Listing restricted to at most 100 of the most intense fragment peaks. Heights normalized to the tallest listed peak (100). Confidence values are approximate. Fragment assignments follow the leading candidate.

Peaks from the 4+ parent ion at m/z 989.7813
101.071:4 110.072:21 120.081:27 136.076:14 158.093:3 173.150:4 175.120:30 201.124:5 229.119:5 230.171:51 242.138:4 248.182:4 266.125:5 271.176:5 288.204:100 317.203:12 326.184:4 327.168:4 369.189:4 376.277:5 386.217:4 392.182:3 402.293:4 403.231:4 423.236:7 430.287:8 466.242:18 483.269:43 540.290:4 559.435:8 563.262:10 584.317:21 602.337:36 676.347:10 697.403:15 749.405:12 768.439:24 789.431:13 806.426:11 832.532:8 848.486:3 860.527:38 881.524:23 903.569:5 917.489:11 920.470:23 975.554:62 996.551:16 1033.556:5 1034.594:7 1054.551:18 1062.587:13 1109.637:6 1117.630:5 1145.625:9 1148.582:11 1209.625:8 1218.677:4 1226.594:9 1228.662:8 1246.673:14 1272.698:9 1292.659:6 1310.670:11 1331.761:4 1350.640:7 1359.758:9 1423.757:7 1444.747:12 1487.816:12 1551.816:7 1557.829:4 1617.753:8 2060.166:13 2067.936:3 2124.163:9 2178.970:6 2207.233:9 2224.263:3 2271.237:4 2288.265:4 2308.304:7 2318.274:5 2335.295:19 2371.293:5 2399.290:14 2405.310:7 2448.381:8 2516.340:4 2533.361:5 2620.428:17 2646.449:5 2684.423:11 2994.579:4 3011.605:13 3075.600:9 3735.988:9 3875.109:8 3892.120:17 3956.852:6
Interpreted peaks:
y(1) +R: 175.120
y(3) +PN: 386.217
y(4) +P: 483.269
y(4)^2: 242.138
y(5) +T: 584.317
y(6) +I: 697.403
y(7) +A: 768.439
y(8) +I: 881.524
y(9) +D: 996.551
y(10) +L: 1109.637
y(11) +Y: 1272.698
y(13) +GD: 1444.747
y(14) +I: 1557.829
y(18): 2318.274
y(19) +S: 2405.310
y(20) +Q: 2533.361
y(21) +L: 2646.449
b(4): 860.527
b(5) +D: 975.554
b(6) +S: 1062.587
b(7) +M[+15.9949]: 1209.625
b(8) +T: 1310.670
b(9) +L: 1423.757
b(10) +Q: 1551.816
b(13) +SQK[+229.1629]: 2124.163
b(14) +F: 2271.237
b(15) +Q: 2399.290
b(18) +IGD: 2684.423
b(21) +YLD: 3075.600
y(1)-NH3: 158.093
y(3)-NH3: 369.189
y(4)-NH3: 466.242
y(20)-NH3: 2516.340
b(7)-CH4SO: 1145.625
b(8)-CH4SO: 1246.673
b(8)-H2O: 1292.659
b(9)-CH4SO: 1359.758
b(10)-CH4SO: 1487.816
b(13)-CH4SO: 2060.166
b(14)-CH4SO: 2207.233
b(15)-CH4SO: 2335.295
b(16)-CH4SO: 2448.381
b(18)-CH4SO: 2620.428
b(21)-CH4SO: 3011.605
a(1): 559.435
a(4): 832.532
a(6): 1034.594
a(15): 2371.293
internal LD-CO: 201.124
internal LD: 229.119
internal DYL: 392.182
Imm-Q: 101.071
Imm-F: 120.081
Imm-Y: 136.076
intact tag: 230.171
Ranked matches: {"[+229.1629]-K[+229.1629]GTDDSM[+15.9949]TLQSQK[+229.1629]FQIGDYLDIAITPPNR": "99%"}
Modified residues: a TMT 6/10/11-plex tag on the N-terminus, a TMT 6/10/11-plex tag on K1, oxidation on M7 and a TMT 6/10/11-plex tag on K13
Error: -0.2 ppm
Share of listed intensity explained: 61%
Cleavages seen: 22 of 28
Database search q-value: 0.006
Measured neutral mass: 3955.096 Da

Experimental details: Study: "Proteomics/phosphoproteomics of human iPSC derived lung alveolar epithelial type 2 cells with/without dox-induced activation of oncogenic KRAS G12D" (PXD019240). organism=Homo sapiens. Tryptic digestion, TMT 10-plex labelling of eight samples, pooling, basic reversed-phase HPLC into 12 fractions; each fraction analysed directly for proteome and after phosphopeptide enrichment; HCD on Q Exactive HF-X; MaxQuant/Andromeda peak lists. The sample: strain: iPSC line with NKX2-1 GFP and SFTPC tdTomato reporters; material: iPSC-derived alveolar epithelial type 2 cells; genotype: doxycycline-inducible KRAS G12D in AAVS1; extract: whole proteome; tmt mix: doxycycline vs vehicle. The proteins were cleaved with trypsin. Run on Q Exactive HF-X. Multiply charged fragments may be listed at their singly charged m/z, since the data were charge-deconvoluted.